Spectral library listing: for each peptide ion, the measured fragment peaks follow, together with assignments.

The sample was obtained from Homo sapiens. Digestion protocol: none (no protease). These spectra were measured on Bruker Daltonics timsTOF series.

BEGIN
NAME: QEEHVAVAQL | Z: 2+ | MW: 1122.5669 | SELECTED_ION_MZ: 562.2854
# Product m/z, int, annotation
242.145, 5, y2-18
297.140, 4, 
314.164, 7, 
369.135, 4, b3-18
396.145, 7, int(EEH)
405.219, 3, 
424.206, 5, 
441.223, 11, 
460.749, 7, 
479.185, 4, 
488.186, 5, 
497.252, 4, 
506.178, 13, 
524.207, 29, b4
529.807, 3, 
544.769, 8, 
578.288, 13, 
595.278, 14, a5
605.258, 11, b5-18
606.247, 33, b5-17
607.322, 12, 
623.272, 30, b5
648.309, 5, 
666.307, 9, a6
676.296, 23, b6-18
677.286, 55, b6-17
692.378, 6, 
694.311, 96, b6
718.361, 5, 
737.348, 4, 
747.380, 3, 
748.360, 14, 
765.363, 20, 
775.378, 16, 
776.355, 67, b7-17
779.327, 3, 
791.450, 12, 
793.382, 96, b7
818.438, 4, 
823.421, 7, 
836.427, 5, a8
846.401, 26, b8-18
847.394, 30, b8-17
856.462, 5, 
864.415, 100, b8
868.445, 5, 
881.443, 6, 
920.487, 4, 
924.471, 4, 
936.414, 3, 
963.463, 4, 
965.472, 3, 
974.458, 4, b9-18
975.463, 13, 
978.486, 4, y9-17
987.437, 3, 
992.472, 47, b9
995.493, 3, 
1002.593, 4, 
1017.495, 5, 
1019.574, 17, 
1105.567, 9, 
1122.571, 12, 
1124.560, 22, 
END
Reliability: very strong

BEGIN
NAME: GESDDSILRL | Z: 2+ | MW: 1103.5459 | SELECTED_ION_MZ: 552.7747
# Product m/z, int, annotation
288.196, 5, y2
300.078, 1, int(SDD-18)
318.087, 1, int(SDD)
353.108, 1, 
371.116, 1, b4-18
387.110, 3, 
389.125, 2, b4
401.282, 22, y3
405.131, 3, 
450.742, 1, y8-18^2
451.242, 2, y8-17^2
454.179, 1, 
468.127, 3, 
486.131, 2, b5-18
488.238, 1, 
488.312, 3, 
498.145, 3, 
500.202, 2, 
504.151, 2, b5
514.368, 22, y4
516.153, 2, 
518.207, 2, 
529.250, 1, 
537.160, 1, 
555.162, 2, 
573.173, 2, b6-18
585.331, 4, 
601.399, 36, y5
603.335, 4, 
646.404, 1, 
658.265, 2, 
670.441, 1, 
686.259, 4, b7-18
698.413, 5, y6-18
700.360, 2, 
704.275, 1, b7
716.424, 51, y6
718.432, 2, 
719.377, 2, 
776.407, 1, 
787.390, 9, 
805.405, 6, 
813.443, 1, y7-18
815.460, 1, 
831.451, 40, y7
841.432, 1, 
854.446, 1, 
863.358, 2, 
876.482, 3, 
882.468, 2, 
888.537, 2, 
900.470, 10, y8-18
918.485, 100, y8
955.428, 2, b9-18
973.432, 1, b9
1068.514, 4, 
1086.526, 16, 
1104.578, 1, 
1167.788, 1, 
1838.695, 2, 
END
Reliability: very strong

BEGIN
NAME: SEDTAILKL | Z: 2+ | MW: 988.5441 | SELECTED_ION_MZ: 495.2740
# Product m/z, int, annotation
242.179, 5, 
260.190, 5, 
270.102, 5, 
286.170, 4, int(TAI)
328.111, 3, 
332.106, 5, b3
355.185, 3, 
358.140, 3, 
373.203, 5, 
373.280, 5, y3
381.134, 3, 
383.190, 4, 
397.144, 4, 
399.140, 3, 
401.198, 11, int(DTAI)
415.134, 3, 
433.152, 4, b4
443.176, 2, 
445.205, 2, 
459.227, 4, 
468.157, 6, 
486.178, 11, b5-18
486.279, 8, 
486.361, 8, y4
489.134, 2, 
504.186, 7, b5
510.238, 3, 
514.281, 11, 
557.398, 25, y5
571.274, 3, 
594.312, 2, 
599.258, 5, b6-18
603.337, 3, 
617.271, 5, b6
630.342, 3, 
631.350, 5, 
640.441, 2, y6-18
642.331, 3, 
644.351, 3, 
658.444, 18, y6
673.336, 2, 
684.408, 2, 
685.350, 3, 
713.276, 4, 
729.433, 2, 
730.355, 4, b7
740.391, 4, 
743.384, 3, 
755.460, 16, y7-18
757.443, 6, 
758.392, 3, 
773.470, 100, y7
776.420, 2, 
803.451, 3, 
835.318, 2, 
857.469, 4, 
858.469, 7, 
875.516, 2, 
876.471, 3, 
884.494, 7, y8-18
902.524, 7, 
925.500, 6, 
937.514, 2, 
969.432, 5, 
END
Reliability: very strong

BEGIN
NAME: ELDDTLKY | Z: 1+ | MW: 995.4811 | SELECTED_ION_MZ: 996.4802
# Product m/z, int, annotation
124.864, 5, 
269.143, 7, 
310.173, 18, y2
314.101, 12, 
333.103, 5, 
366.210, 8, 
396.157, 5, 
409.160, 6, 
416.120, 6, 
421.199, 4, 
423.247, 8, 
425.262, 6, 
443.129, 9, 
455.170, 17, b4-18
461.139, 5, 
473.163, 5, 
483.176, 4, 
492.203, 5, 
511.188, 13, 
524.298, 12, y4
525.308, 18, 
529.213, 9, 
538.212, 16, 
546.231, 5, a5
550.208, 8, 
552.276, 7, 
556.220, 100, b5-18
558.236, 6, 
572.274, 5, 
574.230, 80, b5
579.303, 5, 
580.172, 6, 
595.242, 6, 
623.297, 10, 
625.277, 6, 
626.305, 12, 
628.217, 4, 
639.330, 17, y5
642.285, 5, 
652.286, 5, 
659.322, 9, a6
665.343, 4, 
669.295, 16, b6-18
671.401, 5, 
687.317, 23, b6
691.282, 8, 
697.246, 5, 
715.446, 4, 
753.389, 4, 
754.354, 14, y6
757.215, 4, 
758.296, 5, 
797.399, 11, b7-18
815.408, 23, b7
817.445, 5, 
833.409, 9, 
867.428, 11, y7
922.423, 5, 
951.457, 5, 
961.469, 10, 
978.474, 79, precursor-18
998.466, 27, 
998.997, 5, 
999.910, 5, 
END
Reliability: very strong